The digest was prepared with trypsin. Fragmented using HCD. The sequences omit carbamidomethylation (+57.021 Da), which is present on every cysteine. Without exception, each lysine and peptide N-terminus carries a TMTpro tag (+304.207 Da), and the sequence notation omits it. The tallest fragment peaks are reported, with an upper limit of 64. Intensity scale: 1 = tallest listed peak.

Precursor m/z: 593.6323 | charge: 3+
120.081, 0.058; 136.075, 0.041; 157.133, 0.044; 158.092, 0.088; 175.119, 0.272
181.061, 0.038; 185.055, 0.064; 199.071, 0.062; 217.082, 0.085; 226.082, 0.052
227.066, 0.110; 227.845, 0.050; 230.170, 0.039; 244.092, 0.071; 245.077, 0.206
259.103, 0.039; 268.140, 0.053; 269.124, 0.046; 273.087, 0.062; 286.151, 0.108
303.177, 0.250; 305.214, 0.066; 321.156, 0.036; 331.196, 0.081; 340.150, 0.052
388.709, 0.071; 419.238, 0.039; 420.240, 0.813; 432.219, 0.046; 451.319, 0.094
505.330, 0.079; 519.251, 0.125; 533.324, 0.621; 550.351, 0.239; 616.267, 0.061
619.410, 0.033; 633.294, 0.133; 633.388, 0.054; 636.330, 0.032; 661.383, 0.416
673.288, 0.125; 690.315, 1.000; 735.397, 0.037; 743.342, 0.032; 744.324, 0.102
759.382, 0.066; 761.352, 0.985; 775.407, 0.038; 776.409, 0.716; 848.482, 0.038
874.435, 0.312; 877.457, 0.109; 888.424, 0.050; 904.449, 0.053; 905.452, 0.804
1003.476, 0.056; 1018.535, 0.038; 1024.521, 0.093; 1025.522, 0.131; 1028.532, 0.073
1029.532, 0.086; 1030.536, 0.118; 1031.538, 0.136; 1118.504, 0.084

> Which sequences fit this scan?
{"DLQDELAGNSEQR": "very high"}

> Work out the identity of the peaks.
ion	m/z
y1-NH3	158.092
y1	175.119
internal SE-H2O	199.071
internal SE	217.082
internal DE-H2O	227.066
internal QD	244.092
internal DE	245.077
internal GNS	259.103
y2-NH3	286.151
y2	303.177
tag ion	305.214
b1	420.240
y3	432.219
a2	505.330
y4	519.251
b2	533.324
y5-NH3	616.267
y5	633.294
a3	633.388
b3	661.383
y6-NH3	673.288
y6	690.315
y7-H2O	743.342
y7-NH3	744.324
b4-NH3	759.382
y7	761.352
b4	776.409
y8	874.435
a5	877.457
b5-NH3	888.424
b5	905.452
y9	1003.476
b6	1018.535
y10	1118.504

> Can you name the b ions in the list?
b1, b2, b3, b4, b5 and b6.